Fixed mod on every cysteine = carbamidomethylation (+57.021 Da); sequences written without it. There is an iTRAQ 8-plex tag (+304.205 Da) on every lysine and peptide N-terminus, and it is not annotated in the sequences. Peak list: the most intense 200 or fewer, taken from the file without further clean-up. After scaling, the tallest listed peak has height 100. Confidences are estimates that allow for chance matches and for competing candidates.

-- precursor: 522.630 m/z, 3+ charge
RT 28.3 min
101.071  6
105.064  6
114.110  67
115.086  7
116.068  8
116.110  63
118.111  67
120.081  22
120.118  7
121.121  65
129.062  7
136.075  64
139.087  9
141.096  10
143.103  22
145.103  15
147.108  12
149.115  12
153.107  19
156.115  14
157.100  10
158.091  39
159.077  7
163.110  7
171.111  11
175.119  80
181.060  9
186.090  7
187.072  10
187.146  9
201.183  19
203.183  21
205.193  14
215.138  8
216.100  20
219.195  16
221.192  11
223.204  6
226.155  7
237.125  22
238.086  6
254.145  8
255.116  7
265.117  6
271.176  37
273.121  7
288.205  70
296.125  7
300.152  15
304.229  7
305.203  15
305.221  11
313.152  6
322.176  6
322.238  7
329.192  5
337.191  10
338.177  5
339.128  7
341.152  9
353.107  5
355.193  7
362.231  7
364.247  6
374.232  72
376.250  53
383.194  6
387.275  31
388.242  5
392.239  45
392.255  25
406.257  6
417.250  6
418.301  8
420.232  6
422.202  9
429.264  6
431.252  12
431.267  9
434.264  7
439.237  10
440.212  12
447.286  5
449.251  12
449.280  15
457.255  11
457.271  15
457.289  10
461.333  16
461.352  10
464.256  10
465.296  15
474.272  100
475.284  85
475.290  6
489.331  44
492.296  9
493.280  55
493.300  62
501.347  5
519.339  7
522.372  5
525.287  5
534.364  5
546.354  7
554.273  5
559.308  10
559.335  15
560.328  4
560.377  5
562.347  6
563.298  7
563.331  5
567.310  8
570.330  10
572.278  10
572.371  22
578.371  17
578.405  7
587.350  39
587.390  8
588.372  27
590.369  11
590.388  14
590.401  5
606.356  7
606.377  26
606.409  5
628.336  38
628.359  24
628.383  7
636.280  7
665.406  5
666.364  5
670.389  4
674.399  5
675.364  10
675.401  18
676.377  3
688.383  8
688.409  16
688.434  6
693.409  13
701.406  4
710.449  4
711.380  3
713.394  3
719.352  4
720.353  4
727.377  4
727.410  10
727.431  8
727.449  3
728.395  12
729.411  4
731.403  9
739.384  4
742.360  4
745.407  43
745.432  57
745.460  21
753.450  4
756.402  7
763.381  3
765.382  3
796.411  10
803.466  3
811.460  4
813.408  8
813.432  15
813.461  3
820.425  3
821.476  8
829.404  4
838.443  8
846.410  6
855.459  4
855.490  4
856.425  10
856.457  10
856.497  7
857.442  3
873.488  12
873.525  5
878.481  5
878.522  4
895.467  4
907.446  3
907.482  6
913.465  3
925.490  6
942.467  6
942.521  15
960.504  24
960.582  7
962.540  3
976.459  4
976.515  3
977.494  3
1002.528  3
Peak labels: 175.119 -> y_1 +R; 288.205 -> y_2 +L; 417.250 -> y_3 +E; 474.272 -> y_4 +G; 587.350 -> y_5 +L; 688.409 -> y_6 +T; 745.432 -> y_7 +G; 873.488 -> y_8 +Q; 960.504 -> y_9 +S; 392.239 -> b_1 +S; 493.300 -> b_2 +T; 606.377 -> b_3 +L; 693.409 -> b_4 +S; 821.476 -> b_5 +Q; 878.481 -> b_6 +G; 158.091 -> y_1-NH3; 271.176 -> y_2-NH3; 570.330 -> y_5-NH3; 670.389 -> y_6-H2O; 727.410 -> y_7-H2O; 728.395 -> y_7-NH3; 855.459 -> y_8-H2O; 856.457 -> y_8-NH3; 942.521 -> y_9-H2O; 475.284 -> b_2-H2O; 588.372 -> b_3-H2O; 675.401 -> b_4-H2O; 803.466 -> b_5-H2O; 364.247 -> a_1; 465.296 -> a_2; 578.371 -> a_3; 159.077 -> internal-GT; 186.090 -> internal-QG; 187.072 -> internal-GE; 187.146 -> internal-TL-CO; 215.138 -> internal-TL; 216.100 -> internal-SQ; 273.121 -> internal-SQG; 101.071 -> Imm-Q; 114.110 -> reporter; 116.110 -> reporter; 118.111 -> reporter; 120.118 -> reporter; 121.121 -> reporter
Proposed sequence: STLSQGTLGELR
Conf.: almost certain
Not ruled out: nothing close
PTMs: only the fixed ones
Molecular formula: C59[13C]7H116N19[15N]O23
Theoretical neutral mass: 1564.8727 Da
Explained intensity: 43%
Measured neutral mass: 1564.868 Da
Order not shown by the fragments: none

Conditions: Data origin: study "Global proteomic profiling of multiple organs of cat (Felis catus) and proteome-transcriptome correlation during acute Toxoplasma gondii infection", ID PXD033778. Species sampled: Felis catus. Sample conditions: time: 7 days post-infection. The enzyme used for digestion was trypsin. The measurements were made on TripleTOF 5600.